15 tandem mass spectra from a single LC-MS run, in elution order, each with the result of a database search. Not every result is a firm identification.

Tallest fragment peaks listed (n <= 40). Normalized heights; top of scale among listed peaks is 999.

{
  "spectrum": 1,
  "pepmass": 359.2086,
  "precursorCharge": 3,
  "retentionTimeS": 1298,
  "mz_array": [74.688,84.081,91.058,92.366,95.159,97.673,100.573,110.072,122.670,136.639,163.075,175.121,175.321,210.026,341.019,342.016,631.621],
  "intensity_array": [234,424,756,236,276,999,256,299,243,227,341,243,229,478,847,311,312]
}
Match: no confident match

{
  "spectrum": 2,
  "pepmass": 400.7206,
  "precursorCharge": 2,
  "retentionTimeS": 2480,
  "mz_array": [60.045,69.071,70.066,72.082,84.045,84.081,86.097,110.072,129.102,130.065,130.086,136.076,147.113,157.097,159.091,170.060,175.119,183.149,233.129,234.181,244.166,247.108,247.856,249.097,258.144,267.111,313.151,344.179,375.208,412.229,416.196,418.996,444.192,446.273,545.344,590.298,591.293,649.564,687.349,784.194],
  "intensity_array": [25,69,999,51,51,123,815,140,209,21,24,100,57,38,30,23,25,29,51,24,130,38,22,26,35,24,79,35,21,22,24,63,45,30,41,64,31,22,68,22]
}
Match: IPSQMPK 80% or something else 20%
Annotated peaks:
- immonium S, 60.045
- immonium P, 70.066
- immonium Q-NH3, 84.045
- immonium K-NH3, 84.081
- immonium L/I, 86.097
- y1-H2O, 129.102
- y1-NH3, 130.086
- y1, 147.113
- a2, 183.149
- y2, 244.166
- int. PSQ, 313.151
- y6++, 344.179
- y3, 375.208
- int. PSQM, 444.192
- y5, 590.298
- y6, 687.349

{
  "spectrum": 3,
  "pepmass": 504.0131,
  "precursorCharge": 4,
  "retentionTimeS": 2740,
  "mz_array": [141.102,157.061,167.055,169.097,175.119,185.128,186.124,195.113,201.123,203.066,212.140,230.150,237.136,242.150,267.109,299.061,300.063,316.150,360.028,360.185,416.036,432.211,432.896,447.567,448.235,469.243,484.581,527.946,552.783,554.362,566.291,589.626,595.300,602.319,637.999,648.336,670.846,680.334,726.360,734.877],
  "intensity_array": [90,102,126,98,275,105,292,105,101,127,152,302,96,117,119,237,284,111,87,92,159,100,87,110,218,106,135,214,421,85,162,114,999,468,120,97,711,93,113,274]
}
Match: no peptide assigned

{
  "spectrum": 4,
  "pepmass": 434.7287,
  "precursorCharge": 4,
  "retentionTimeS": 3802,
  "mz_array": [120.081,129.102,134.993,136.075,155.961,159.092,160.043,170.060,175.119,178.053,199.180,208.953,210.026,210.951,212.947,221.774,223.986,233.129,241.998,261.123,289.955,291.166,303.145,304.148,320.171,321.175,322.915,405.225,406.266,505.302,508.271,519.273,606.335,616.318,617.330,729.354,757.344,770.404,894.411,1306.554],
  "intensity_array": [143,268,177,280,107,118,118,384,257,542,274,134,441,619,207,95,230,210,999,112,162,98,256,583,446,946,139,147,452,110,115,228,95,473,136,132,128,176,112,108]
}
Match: unassigned

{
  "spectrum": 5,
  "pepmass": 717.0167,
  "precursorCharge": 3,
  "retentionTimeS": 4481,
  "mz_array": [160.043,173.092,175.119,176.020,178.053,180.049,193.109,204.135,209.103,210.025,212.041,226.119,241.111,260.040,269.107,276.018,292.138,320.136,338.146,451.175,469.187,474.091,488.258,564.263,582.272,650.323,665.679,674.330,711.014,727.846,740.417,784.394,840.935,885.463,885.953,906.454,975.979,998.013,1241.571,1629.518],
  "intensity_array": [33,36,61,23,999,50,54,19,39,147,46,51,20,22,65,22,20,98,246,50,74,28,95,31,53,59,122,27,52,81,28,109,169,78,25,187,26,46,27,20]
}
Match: none found

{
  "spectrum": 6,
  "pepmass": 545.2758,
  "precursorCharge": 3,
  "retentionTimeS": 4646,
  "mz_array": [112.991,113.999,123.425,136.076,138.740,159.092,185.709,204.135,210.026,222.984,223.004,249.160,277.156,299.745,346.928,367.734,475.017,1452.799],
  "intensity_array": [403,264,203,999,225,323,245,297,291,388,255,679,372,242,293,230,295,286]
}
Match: none found

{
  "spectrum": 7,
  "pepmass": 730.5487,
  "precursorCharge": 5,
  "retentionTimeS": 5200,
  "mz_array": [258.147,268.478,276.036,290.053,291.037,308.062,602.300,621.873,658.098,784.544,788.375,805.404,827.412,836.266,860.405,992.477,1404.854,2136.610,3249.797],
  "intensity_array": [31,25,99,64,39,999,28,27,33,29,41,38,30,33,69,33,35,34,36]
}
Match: none found

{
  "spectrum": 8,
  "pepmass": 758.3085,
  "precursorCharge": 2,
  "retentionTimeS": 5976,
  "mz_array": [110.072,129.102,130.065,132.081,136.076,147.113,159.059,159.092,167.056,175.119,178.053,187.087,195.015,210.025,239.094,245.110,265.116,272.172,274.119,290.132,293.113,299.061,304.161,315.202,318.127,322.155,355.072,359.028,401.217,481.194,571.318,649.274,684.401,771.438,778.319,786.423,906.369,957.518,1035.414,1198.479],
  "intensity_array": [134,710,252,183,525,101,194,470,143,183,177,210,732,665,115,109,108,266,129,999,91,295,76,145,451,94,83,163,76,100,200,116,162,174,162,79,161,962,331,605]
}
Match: no confident match

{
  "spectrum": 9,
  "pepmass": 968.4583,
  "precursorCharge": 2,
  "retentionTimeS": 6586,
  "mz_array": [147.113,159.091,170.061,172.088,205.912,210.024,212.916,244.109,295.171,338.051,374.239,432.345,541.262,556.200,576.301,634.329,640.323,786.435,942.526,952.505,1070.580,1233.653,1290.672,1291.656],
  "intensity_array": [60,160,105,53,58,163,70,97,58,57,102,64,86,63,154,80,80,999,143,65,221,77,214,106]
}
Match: none found

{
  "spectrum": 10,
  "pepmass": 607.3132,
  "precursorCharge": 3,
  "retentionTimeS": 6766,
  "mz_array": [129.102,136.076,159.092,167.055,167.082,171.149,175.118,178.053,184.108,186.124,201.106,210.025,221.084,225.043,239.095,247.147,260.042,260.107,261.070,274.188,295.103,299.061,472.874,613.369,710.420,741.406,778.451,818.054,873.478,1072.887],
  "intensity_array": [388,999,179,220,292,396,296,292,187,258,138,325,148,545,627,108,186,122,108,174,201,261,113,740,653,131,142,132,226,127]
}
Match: no reliable match

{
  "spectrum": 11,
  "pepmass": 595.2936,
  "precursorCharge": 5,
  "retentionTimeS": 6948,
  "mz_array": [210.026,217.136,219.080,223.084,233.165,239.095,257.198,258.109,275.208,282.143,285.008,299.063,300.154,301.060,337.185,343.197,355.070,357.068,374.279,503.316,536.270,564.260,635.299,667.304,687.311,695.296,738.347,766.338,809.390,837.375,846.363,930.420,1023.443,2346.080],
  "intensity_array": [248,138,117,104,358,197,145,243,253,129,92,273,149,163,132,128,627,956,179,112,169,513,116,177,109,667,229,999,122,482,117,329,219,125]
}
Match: no reliable match

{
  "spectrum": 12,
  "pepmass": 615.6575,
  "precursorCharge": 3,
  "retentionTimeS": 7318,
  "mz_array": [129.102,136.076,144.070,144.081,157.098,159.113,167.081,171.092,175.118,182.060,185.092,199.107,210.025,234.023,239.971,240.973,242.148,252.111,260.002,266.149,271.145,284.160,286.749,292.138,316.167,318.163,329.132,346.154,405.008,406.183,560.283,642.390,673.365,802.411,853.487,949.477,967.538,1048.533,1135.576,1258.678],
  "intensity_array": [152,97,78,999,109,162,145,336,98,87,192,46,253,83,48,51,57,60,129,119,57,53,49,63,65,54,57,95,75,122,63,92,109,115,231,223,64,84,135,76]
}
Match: unknown

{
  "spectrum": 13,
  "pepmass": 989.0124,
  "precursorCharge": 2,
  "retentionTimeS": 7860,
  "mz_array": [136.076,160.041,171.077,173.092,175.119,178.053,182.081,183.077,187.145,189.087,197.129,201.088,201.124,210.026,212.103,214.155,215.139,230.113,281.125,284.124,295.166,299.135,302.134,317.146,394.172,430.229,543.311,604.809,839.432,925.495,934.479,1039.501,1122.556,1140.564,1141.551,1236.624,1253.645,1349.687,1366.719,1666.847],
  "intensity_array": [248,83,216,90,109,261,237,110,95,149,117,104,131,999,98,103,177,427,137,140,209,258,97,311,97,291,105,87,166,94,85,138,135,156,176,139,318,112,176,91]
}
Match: not identified

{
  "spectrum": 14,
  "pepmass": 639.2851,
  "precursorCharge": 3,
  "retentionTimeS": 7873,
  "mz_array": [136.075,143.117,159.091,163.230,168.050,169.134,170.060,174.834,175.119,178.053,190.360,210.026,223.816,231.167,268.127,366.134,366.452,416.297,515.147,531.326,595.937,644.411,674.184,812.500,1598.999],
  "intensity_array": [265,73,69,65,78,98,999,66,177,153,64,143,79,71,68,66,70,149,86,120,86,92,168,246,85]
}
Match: no peptide assigned

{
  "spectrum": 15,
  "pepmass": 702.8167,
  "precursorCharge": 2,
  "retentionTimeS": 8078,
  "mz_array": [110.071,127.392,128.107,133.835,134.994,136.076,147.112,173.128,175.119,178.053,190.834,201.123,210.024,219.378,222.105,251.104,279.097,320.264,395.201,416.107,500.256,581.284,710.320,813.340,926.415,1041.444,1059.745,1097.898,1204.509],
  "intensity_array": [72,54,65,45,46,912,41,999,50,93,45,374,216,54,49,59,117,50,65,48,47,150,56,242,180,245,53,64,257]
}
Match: no peptide assigned

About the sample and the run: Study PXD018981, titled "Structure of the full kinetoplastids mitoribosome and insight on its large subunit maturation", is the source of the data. Organisms in this study: Leishmania tarentolae and Trypanosoma cruzi cruzi. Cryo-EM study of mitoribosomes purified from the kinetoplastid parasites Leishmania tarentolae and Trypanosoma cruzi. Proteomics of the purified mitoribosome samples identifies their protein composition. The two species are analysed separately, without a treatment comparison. enzyme=trypsin. Instrument for these spectra: Q Exactive.